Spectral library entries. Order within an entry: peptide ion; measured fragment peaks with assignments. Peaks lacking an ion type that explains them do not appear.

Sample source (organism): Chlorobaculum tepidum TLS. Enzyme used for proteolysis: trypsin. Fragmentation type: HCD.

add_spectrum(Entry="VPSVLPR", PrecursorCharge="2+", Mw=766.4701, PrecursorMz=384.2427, ions=[(185.092,9,"int PS"),(197.128,7,"b2"),(255.145,24,"y2-NH3"),(272.172,15,"y2"),(284.160,10,"b3"),(334.708,22,"y6(2+)"),(397.245,12,"int PSVL"),(484.324,27,"y4"),(571.356,100,"y5"),(668.409,25,"y6")])
ID confidence: confident, 99%

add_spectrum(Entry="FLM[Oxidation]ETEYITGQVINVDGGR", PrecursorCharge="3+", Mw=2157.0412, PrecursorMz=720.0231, ions=[(186.087,10,"int GQ"),(233.164,13,"a2"),(287.135,22,"int TGQ"),(289.162,62,"y3"),(404.190,15,"y4"),(503.256,22,"y5"),(507.179,14,"int M[Oxidation]ETE"),(600.274,12,"y6-NH3"),(617.301,61,"y6"),(730.384,100,"y7"),(749.322,18,"b6-H2O"),(829.455,37,"y8"),(930.392,30,"b7"),(1014.531,31,"y10"),(1043.481,14,"b8"),(1115.574,33,"y11")])
ID confidence: confident, 99%

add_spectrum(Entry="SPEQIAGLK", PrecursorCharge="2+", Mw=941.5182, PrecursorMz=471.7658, ions=[(185.092,38,"b2"),(242.151,10,"int IAG"),(260.197,6,"y2"),(296.124,12,"b3-H2O"),(299.207,9,"y3-H2O"),(314.135,12,"b3"),(317.218,35,"y3"),(355.162,26,"int PEQ"),(388.256,56,"y4"),(419.739,14,"y8-NH3(2+)"),(428.250,90,"y8(2+)"),(442.194,15,"b4"),(501.340,37,"y5"),(612.372,25,"y6-NH3"),(629.398,50,"y6"),(665.325,7,"b7-H2O"),(740.430,21,"y7-H2O"),(758.441,100,"y7"),(855.495,14,"y8")])
ID confidence: confident, 99%

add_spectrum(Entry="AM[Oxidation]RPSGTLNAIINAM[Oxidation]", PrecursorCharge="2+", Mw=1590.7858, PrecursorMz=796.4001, ions=[(186.087,15,"int NA"),(228.134,22,"int LN"),(237.090,100,"y2"),(299.172,30,"int LNA"),(311.183,9,"b3-CH4SO"),(334.107,20,"y3-NH3"),(351.134,36,"y3"),(375.181,10,"b3"),(447.190,16,"y4-NH3"),(464.218,19,"y4"),(472.735,48,"b9(2+)"),(499.247,16,"b10-H2O(2+)"),(499.743,12,"b10-NH3(2+)"),(508.253,64,"b10(2+)"),(564.796,12,"b11(2+)"),(713.877,16,"b14(2+)"),(830.418,15,"b8"),(880.457,17,"b9-CH4SO"),(944.464,17,"b9"),(951.498,32,"b10-CH4SO"),(987.504,29,"a10"),(1015.499,70,"b10"),(1064.585,67,"b11-CH4SO"),(1100.588,44,"a11"),(1128.582,64,"b11"),(1177.667,43,"b12-CH4SO"),(1213.673,18,"a12"),(1241.667,39,"b12"),(1291.710,36,"b13-CH4SO"),(1355.713,15,"b13")])
ID confidence: confident, 99%

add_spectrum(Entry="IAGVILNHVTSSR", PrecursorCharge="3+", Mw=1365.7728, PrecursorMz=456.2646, ions=[(183.112,10,"int VT-H2O"),(185.128,44,"b2"),(185.164,21,"int VI-CO"),(199.180,14,"int IL-CO"),(200.139,7,"int LN-CO"),(201.123,10,"int VT"),(213.159,17,"int VI"),(227.175,8,"int IL"),(228.134,45,"int LN"),(242.150,14,"b3"),(252.109,10,"int NH"),(270.180,31,"int GVI"),(313.223,15,"a4"),(341.217,22,"b4"),(343.682,27,"y6(2+)"),(349.182,9,"y3"),(365.191,7,"int LNH"),(392.190,7,"y7-NH3(2+)"),(400.704,16,"y7(2+)"),(448.731,12,"y8-NH3(2+)"),(450.230,52,"y4"),(513.787,34,"y9(2+)"),(549.298,52,"y5"),(591.832,19,"y11(2+)"),(627.351,20,"y12(2+)"),(686.357,49,"y6"),(782.388,8,"y7-H2O"),(783.374,12,"y7-NH3"),(800.399,100,"y7"),(896.457,9,"y8-NH3"),(913.483,80,"y8"),(1026.566,28,"y9")])
ID confidence: confident, 99%